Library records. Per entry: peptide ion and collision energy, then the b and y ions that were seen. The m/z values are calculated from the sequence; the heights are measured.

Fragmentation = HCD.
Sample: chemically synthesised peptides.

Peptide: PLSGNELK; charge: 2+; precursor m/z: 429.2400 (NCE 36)
147.1128 592 y1
211.1441 272 b2
260.1969 608 y2
298.1761 91 b3
389.2395 102 y3
469.2405 130 b5
503.2824 38 y4
560.3038 191 y5
598.2831 53 b6
647.3359 999 y6
760.4199 455 y7

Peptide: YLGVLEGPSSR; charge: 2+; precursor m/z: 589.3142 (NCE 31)
175.1190 24 y1
262.1510 6 y2
277.1547 312 b2
334.1761 310 b3
349.1830 5 y3
373.1956 19 y7++
433.2445 72 b4
446.2358 75 y4
503.2572 453 y5
507.7826 13 y10++
546.3286 7 b5
632.2998 391 y6
675.3712 14 b6
745.3839 657 y7
844.4523 85 y8
901.4738 999 y9
1014.5579 59 y10

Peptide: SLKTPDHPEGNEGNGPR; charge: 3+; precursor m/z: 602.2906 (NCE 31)
175.1190 16 y1
201.1234 154 b2
329.2183 21 b3
390.2060 70 b7++
430.2660 209 b4
500.2576 163 y5
503.2536 20 b9++
513.7336 836 y10++
582.2631 324 y11++
629.3002 49 y6
639.7766 70 y12++
642.3457 58 b6
688.3029 999 y13++
738.8267 998 y14++
738.8393 998 b14++
779.4046 307 b7
800.3646 445 y8
802.8742 738 y15++
929.4072 224 y9
1026.4600 773 y10
1163.5188 30 y11

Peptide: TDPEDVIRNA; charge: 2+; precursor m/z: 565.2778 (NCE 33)
204.0979 13 y2
217.0819 124 b2
314.1347 6 b3
360.1990 81 y3
443.1772 4 b4
457.2405 999 y8++
473.2831 149 y4
514.7540 5 y9++
520.7540 6 b9++
558.2042 6 b5
572.3515 126 y5
657.2726 9 b6
687.3784 438 y6
816.4210 291 y7
913.4738 343 y8
926.4578 9 b8
1028.5007 7 y9

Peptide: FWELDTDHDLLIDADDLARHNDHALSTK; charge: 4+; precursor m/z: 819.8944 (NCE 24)
147.1128 22 y1
334.1550 568 b2
335.1925 15 y3
417.2180 13 y11+++
443.2249 12 y8++
454.9128 14 y12+++
463.1976 156 b3
493.2551 37 y13+++
555.2764 16 y15+++
576.2817 22 b4
580.2382 39 b9++
593.6187 18 y16+++
631.3134 65 y17+++
636.7802 101 b10++
656.3726 45 y6
669.0081 28 y18+++
681.8655 42 y12++
691.3086 16 b5
693.3223 64 b11++
739.3790 65 y13++
771.3995 13 y7
790.7314 24 y21+++
796.8924 72 y14++
807.3777 28 b13++
829.0737 33 y22+++
832.4109 139 y15++
862.7563 93 y23+++
874.4016 39 b22+++
889.9244 337 y16++
900.4098 31 b15++
901.0986 209 y24+++
938.7933 341 y25+++
946.4665 203 y17++
981.8075 999 y26+++
1003.0085 84 y18++
1043.8339 99 y27+++
1044.1549 264 b27+++
1059.5505 29 y19++
1117.0640 21 y20++
1185.5935 15 y21++
1272.5531 43 b10
1351.1443 14 y24++
1385.6372 57 b11

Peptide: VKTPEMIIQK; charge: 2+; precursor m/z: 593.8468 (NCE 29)
147.1128 133 y1
228.1707 647 b2
275.1714 77 y2
329.2183 337 b3
388.2554 118 y3
429.7413 107 y7++
480.2652 162 y8++
501.3395 32 y4
544.3126 144 y9++
632.3800 89 y5
686.3542 32 b6
761.4226 61 y6
799.4382 10 b7
858.4753 999 y7
912.5223 12 b8
959.5230 784 y8
1040.5809 9 b9

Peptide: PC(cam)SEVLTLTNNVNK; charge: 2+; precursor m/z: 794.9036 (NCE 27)
147.1128 179 y1
258.0907 817 b2
261.1557 363 y2
345.1227 246 b3
360.2242 62 y3
474.1653 619 b4
474.2671 112 y4
573.2337 696 b5
588.3100 212 y5
686.3178 467 b6
689.3577 555 y6
746.3772 73 y13++
787.3655 121 b7
802.4418 368 y7
903.4894 904 y8
1016.5735 999 y9
1115.6418 340 y10
1229.5830 70 b11
1244.6844 130 y11
1328.6515 75 b12
1331.7166 727 y12
1491.7472 159 y13